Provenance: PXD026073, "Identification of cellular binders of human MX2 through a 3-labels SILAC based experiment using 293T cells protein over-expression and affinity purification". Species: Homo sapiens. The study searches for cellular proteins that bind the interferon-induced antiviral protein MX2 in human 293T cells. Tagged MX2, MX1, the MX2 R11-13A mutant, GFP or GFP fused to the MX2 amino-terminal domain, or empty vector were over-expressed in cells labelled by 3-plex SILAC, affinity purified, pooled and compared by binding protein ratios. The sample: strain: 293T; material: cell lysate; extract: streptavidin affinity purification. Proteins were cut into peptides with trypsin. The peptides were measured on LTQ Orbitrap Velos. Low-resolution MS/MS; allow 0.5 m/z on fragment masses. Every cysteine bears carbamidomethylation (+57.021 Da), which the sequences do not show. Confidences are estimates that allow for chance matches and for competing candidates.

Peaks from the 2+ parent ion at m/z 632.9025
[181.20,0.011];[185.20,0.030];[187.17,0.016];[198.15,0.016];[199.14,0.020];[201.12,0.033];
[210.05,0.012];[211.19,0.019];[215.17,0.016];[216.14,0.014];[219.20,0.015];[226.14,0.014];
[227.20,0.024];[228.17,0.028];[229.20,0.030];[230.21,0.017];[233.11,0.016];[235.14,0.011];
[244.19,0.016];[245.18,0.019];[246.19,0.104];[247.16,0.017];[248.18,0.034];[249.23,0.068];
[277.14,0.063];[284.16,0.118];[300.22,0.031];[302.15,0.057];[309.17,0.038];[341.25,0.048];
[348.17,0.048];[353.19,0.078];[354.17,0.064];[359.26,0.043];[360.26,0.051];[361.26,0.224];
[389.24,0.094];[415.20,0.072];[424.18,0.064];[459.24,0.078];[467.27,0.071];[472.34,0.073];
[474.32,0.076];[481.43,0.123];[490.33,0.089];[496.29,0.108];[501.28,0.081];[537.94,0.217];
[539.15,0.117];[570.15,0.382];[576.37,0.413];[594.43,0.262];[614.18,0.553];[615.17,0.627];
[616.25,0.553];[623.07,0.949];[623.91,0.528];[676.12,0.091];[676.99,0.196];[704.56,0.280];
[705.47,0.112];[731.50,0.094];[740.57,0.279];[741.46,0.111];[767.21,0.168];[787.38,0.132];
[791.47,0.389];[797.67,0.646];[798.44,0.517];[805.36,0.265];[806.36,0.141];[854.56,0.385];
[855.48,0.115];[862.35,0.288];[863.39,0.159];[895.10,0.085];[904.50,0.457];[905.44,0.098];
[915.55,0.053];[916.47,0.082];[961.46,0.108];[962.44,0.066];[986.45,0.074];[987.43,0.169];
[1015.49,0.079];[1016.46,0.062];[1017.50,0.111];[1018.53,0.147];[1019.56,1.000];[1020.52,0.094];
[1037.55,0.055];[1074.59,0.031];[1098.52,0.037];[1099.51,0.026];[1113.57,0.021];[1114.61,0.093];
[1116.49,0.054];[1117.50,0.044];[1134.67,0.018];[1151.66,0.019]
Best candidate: IK(+4)DLSTIEPLK(+4)
Estimated confidence: possible
Other possibilities: LK(+4)DISTLEPLK(+4) (possible)
Matched peaks (best match): y4 = 490.33, y5(2+) = 302.15, y6 = 704.56, y7 = 791.47, y9 = 1019.56, y10(2+) = 576.37, b2 = 246.19, b4 = 474.32, b10 = 1114.61, y4-H2O = 472.34, b2-H2O = 228.17, b2-NH3 = 229.20, b3 or y3 = 361.26, b9(2+) or y9-H2O(2+) = 501.28, y8 or b8 = 904.50, y6 M+1 = 705.47, y9 M+1 = 1020.52